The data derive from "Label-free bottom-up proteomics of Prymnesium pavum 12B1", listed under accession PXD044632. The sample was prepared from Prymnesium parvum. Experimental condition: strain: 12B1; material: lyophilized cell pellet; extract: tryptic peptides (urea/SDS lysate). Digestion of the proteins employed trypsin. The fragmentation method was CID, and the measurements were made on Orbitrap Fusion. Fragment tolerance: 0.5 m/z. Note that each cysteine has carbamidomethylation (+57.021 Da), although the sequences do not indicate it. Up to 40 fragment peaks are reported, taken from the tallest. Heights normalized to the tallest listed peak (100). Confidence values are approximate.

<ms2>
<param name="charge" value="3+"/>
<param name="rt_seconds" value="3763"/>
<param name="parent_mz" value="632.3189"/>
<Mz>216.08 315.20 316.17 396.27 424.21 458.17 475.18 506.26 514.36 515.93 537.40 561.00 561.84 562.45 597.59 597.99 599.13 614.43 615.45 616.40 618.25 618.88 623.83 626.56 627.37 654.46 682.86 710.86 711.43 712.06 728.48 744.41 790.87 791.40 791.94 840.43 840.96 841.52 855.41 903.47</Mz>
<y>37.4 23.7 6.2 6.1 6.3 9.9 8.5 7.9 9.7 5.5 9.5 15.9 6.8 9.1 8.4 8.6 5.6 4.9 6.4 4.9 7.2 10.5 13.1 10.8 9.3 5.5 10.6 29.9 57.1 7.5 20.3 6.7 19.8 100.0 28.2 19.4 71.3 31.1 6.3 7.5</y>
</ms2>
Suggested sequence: TNVCGGAIALGHPLGASGSR
Probability: 0.90
PTMs: only the fixed ones; Molecular formula: C78H131N27O26S; Share of listed intensity explained: 39%; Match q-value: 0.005; Protein: Uncharacterized protein (AB1Y20_002845, A0AB34JAB4); Position in protein: 340-359; Taxon: Prymnesium parvum; Stretches of unproven order: T1-N2, G6-A7, I8-H12, P13-R20
Ion assignments: 791.40 y17^2, 216.08 b2, 710.86 y16^2, 315.20 b3, 840.43 y18^2, 626.56 prec-H2O^3, 682.86 y15^2, 458.17 b4-NH3, 475.18 b4, 618.25 y13^2, 744.41 y8